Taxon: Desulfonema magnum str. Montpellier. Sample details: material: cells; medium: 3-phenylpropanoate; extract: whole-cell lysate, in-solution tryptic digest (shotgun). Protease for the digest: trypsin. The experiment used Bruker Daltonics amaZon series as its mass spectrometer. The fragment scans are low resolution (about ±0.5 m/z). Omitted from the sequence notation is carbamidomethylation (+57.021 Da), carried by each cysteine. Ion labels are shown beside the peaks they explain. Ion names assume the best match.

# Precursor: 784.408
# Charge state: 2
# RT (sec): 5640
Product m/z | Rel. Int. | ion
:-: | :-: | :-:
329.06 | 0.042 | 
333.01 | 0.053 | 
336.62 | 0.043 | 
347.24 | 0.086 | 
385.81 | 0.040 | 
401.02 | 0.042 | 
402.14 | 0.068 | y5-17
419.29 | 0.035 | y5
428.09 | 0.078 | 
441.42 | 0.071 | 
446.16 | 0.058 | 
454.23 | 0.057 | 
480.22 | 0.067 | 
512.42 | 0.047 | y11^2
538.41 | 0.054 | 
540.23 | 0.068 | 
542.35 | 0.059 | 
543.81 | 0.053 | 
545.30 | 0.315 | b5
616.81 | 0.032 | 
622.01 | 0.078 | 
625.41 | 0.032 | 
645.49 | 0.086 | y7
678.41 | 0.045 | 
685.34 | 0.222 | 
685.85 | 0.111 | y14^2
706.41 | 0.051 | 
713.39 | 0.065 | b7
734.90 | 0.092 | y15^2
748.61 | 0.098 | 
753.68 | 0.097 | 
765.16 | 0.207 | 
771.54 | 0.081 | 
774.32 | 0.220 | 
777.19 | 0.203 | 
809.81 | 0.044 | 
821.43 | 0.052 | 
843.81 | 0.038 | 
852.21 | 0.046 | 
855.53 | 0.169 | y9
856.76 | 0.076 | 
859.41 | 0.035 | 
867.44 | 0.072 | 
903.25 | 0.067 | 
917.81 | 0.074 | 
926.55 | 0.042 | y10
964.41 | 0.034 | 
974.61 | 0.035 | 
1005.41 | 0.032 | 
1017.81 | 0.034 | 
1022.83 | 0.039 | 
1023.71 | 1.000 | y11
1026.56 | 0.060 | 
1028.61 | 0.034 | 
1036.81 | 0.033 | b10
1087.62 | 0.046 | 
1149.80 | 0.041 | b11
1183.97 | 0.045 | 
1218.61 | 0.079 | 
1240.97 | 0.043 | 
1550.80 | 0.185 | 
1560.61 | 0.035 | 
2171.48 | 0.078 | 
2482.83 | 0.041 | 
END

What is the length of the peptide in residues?
The peptide has 16 residues.

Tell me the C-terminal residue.
Lysine, symbol K.

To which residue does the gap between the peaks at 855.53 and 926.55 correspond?
The match is alanine (A): gap 71.02, residue mass 71.04.

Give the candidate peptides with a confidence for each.
VVEGCPAPILIAGGSK [0.99]

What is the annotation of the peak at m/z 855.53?
The peak at m/z 855.53 is y9: the last 9 residues (PILIAGGSK), charge 1+.

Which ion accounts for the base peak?
m/z 1023.71 is identified as y11, representing the last 11 residues (PAPILIAGGSK), charge 1+.

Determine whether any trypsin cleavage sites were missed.
There are none.